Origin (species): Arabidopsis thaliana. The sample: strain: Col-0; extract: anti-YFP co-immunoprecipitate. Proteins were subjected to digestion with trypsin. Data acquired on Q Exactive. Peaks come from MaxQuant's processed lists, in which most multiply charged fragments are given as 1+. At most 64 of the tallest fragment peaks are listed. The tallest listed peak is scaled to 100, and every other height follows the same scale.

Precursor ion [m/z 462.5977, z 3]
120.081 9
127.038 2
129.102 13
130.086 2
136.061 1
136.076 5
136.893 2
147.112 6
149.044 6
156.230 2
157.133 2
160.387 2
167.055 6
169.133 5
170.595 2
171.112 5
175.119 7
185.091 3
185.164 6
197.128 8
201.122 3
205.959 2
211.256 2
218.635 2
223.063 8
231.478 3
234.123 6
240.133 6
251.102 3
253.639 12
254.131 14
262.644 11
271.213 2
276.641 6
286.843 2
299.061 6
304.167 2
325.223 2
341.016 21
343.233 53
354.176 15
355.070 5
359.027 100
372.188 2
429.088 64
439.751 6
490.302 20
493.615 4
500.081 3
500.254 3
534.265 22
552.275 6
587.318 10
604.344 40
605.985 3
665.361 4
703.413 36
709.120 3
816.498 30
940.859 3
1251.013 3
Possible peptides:
* EKNPTLVNFPVK (almost certain)
Theoretical neutral mass: 1384.7715 Da
Explained intensity: 41%
Backbone bonds with an ion: 7 of 11
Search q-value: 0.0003
Neutral mass: 1384.771 Da
Stretches of unproven order: E1-N3, P4-T5, P10-V11
Fragment assignments:
* 147.112 = y1
* 343.233 = y3
* 490.302 = y4
* 604.344 = y5
* 703.413 = y6
* 816.498 = y7
* 372.188 = b3
* 129.102 = y1-H2O
* 130.086 = y1-NH3
* 325.223 = y3-H2O
* 587.318 = y5-NH3
* 240.133 = b2-H2O
* 354.176 = b3-H2O
* 552.275 = b5-H2O
* 276.641 = b5-H2O(2+)
* 665.361 = b6-H2O
* 120.081 = immonium F